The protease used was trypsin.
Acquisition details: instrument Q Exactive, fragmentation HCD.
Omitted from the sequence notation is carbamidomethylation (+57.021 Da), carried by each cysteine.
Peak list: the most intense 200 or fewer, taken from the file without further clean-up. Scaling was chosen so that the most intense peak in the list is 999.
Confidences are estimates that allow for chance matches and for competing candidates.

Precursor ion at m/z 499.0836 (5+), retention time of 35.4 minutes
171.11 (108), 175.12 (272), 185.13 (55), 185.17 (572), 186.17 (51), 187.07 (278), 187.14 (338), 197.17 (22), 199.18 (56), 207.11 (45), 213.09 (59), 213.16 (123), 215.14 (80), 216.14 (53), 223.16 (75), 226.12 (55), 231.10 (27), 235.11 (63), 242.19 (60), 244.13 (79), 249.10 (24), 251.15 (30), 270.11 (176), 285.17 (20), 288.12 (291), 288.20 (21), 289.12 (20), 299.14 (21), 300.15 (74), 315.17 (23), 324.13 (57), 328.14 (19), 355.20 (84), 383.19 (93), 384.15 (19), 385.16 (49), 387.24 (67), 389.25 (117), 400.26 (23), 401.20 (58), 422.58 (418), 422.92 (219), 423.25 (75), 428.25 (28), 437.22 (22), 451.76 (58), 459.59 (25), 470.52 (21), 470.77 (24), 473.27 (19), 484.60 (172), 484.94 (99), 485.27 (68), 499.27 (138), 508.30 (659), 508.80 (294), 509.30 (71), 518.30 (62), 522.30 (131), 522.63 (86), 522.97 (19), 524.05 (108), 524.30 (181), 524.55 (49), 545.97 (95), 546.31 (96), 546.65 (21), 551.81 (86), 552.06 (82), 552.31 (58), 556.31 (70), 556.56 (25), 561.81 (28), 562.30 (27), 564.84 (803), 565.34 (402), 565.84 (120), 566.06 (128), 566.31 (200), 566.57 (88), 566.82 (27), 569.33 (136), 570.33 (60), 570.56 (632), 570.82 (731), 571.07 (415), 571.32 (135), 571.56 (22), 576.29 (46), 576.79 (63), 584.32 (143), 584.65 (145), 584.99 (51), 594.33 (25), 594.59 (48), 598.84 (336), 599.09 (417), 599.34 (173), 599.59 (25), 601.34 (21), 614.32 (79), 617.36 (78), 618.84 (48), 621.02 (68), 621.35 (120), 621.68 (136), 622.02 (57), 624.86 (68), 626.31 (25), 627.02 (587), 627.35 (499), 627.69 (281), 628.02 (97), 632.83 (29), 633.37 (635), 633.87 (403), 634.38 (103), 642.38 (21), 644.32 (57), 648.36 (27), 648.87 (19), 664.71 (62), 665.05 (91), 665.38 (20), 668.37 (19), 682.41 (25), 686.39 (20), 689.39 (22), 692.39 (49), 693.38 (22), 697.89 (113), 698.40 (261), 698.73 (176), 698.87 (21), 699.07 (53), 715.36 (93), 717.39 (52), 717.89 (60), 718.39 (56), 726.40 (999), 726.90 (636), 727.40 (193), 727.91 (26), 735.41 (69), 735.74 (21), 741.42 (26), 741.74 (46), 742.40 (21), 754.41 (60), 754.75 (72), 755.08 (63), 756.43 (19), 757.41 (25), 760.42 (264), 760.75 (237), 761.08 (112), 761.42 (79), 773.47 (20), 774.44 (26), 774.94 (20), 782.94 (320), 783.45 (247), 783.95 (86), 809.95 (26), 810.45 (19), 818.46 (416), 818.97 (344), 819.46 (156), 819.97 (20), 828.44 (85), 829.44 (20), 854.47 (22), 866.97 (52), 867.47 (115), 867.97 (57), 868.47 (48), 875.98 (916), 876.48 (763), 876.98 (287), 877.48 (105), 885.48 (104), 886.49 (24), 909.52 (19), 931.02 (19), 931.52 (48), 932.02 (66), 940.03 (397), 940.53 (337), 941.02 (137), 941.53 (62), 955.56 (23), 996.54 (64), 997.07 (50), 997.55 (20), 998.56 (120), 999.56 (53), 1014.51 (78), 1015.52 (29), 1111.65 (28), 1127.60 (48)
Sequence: VLGETIKDALGEHILERVETIR, secure, 99%
Elemental formula: C109H187N31O35
Mass error: +0.4 ppm
Intensity explained: 73%
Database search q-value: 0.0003
Order not shown by the fragments: V1-L2
Peak annotations: int(LG) (171.11), y1 (175.12), int(AL) (185.13), a2 (185.17), a2 isotope (186.17), int(GE) (187.07), int(TI-CO) (187.14), int(ET-H2O) (213.09), b2 (213.16), int(TI) (215.14), int(KD-CO) (216.14), int(HI-CO) (223.16), int(ET) (231.10), a3 (242.19), int(KD) (244.13), int(HI) (251.15), int(GET-H2O) (270.11), int(GET) (288.12), y2 (288.20), int(GET) isotope (289.12), int(KDA) (315.17), int(GEH) (324.13), y6++ (387.24), y3 (389.25), int(LGET) (401.20), y10+++ (422.58), y10+++ isotope (422.92), y10+++ 2nd isotope (423.25), int(IKDA) (428.25), int(LGEH) (437.22), y7++ (451.76), y12+++ (484.60), y12+++ isotope (484.94), y12+++ 2nd isotope (485.27), y8++ (508.30), y8++ isotope (508.80), y8++ 2nd isotope (509.30), y4 (518.30), y13+++ (522.30), y13+++ isotope (522.63), y13+++ 2nd isotope (522.97), y14+++ (545.97), y14+++ isotope (546.31), y14+++ 2nd isotope (546.65), y9++ (564.84), y9++ isotope (565.34), y9++ 2nd isotope (565.84), y15+++ (584.32), y15+++ isotope (584.65), y15+++ 2nd isotope (584.99), y5 (617.36), y10-NH3++ (624.86), y16+++ (627.02), y16+++ isotope (627.35), y16+++ 2nd isotope (627.69), y16+++ 3rd isotope (628.02), y10++ (633.37), y10++ isotope (633.87), y10++ 2nd isotope (634.38), y17+++ (664.71), y17+++ isotope (665.05), y17+++ 2nd isotope (665.38), y11-NH3++ (689.39), y11++ (697.89), y18+++ (698.40), y18+++ isotope (698.73), y18+++ 2nd isotope (699.07), y12-H2O++ (717.39), y12-NH3++ (717.89), y12-NH3++ isotope (718.39), y12++ (726.40), y12++ isotope (726.90), y12++ 2nd isotope (727.40), y12++ 3rd isotope (727.91), b20+++ (735.41), b20+++ isotope (735.74), y19+++ (741.42), y6-NH3 (756.43), y20+++ (760.42), y20+++ isotope (760.75), y20+++ 2nd isotope (761.08), y20+++ 3rd isotope (761.42), y6 (773.47), y13-NH3++ (774.44), y13-NH3++ isotope (774.94), y13++ (782.94), y13++ isotope (783.45), y13++ 2nd isotope (783.95), y14-NH3++ (809.95), y14++ (818.46), y14++ isotope (818.97), y14++ 2nd isotope (819.46), y14++ 3rd isotope (819.97), y15-H2O++ (866.97), y15-NH3++ (867.47), y15-NH3++ isotope (867.97), y15-NH3++ 2nd isotope (868.47), y15++ (875.98), y15++ isotope (876.48), y15++ 2nd isotope (876.98), y15++ 3rd isotope (877.48), y7-NH3 (885.48), y7-NH3 isotope (886.49), y16-H2O++ (931.02), y16++ (940.03), y16++ isotope (940.53), y16++ 2nd isotope (941.02), y8-NH3 (998.56), y8-NH3 isotope (999.56), y9-NH3 (1111.65)